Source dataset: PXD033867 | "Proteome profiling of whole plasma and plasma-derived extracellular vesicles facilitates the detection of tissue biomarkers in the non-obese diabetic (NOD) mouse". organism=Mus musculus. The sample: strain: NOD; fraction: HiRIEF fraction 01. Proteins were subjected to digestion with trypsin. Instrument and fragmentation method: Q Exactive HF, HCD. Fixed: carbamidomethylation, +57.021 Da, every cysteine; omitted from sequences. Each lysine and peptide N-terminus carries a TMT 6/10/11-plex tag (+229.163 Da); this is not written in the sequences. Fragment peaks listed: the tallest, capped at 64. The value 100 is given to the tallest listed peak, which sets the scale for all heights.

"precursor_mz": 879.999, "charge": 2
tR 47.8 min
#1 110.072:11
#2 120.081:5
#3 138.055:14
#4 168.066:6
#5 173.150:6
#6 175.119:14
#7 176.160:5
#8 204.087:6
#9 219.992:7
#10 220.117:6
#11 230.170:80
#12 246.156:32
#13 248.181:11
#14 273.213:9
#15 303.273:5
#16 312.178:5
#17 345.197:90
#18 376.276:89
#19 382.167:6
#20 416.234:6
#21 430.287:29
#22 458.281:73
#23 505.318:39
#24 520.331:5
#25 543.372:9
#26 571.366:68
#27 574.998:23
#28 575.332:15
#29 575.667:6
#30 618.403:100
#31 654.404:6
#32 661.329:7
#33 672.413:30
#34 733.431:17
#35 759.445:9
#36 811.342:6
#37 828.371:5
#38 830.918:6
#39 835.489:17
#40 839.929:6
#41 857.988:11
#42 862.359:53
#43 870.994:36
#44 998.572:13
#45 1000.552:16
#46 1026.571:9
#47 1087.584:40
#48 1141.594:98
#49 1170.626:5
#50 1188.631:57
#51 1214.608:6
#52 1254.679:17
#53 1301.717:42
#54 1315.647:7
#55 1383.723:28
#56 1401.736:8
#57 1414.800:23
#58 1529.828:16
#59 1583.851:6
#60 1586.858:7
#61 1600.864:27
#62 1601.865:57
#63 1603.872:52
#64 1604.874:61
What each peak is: 376.276 y1, 505.318 y2, 618.403 y3, 733.431 y4, 1000.552 y7, 1087.584 y8, 1188.631 y9, 1301.717 y10, 1414.800 y11, 345.197 b1, 458.281 b2, 571.366 b3, 672.413 b4, 759.445 b5, 1026.571 b8, 1141.594 b9, 1254.679 b10, 1383.723 b11, 1170.626 y9-H2O, 654.404 b4-H2O, 430.287 a2, 543.372 a3, 998.572 a8, 870.994 prec-H2O++, 230.170 whole tag
Suggested sequence: DILTSN[Ammonia-loss]GIDIEK (prob. 0.70)